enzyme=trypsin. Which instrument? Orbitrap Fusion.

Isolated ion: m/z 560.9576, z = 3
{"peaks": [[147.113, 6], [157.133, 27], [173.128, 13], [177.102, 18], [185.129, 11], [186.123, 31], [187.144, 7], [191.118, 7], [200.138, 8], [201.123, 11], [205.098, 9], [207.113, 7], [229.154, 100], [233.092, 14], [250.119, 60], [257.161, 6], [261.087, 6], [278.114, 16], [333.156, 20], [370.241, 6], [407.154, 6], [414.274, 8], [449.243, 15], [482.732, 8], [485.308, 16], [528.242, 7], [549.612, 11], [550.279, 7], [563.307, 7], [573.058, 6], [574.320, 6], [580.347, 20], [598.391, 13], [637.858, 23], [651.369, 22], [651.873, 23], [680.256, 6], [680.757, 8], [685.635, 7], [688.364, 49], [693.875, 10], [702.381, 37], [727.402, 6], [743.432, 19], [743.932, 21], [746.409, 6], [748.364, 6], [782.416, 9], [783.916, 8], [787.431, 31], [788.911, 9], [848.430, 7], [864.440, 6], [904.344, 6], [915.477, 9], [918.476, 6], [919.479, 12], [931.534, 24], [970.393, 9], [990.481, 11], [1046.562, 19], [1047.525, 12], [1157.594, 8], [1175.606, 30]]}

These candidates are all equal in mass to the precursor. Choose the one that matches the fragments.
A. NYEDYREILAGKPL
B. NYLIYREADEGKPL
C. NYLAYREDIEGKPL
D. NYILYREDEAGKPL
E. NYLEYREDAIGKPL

The answer is A.

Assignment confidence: confident
Peak assignments:
y(2)+	229.154
y(4)+	414.274
y(5)+	485.308
y(6)+	598.391
y(10)++	580.347
y(11)++	637.858
y(12)++	702.381
y(13)++	783.916
b(2)+	278.114
b(3)+	407.154
b(7)+	970.393
y(12)-NH3++	693.875
b(2)-NH3+	261.087
a(2)+	250.119
internal AGK	257.161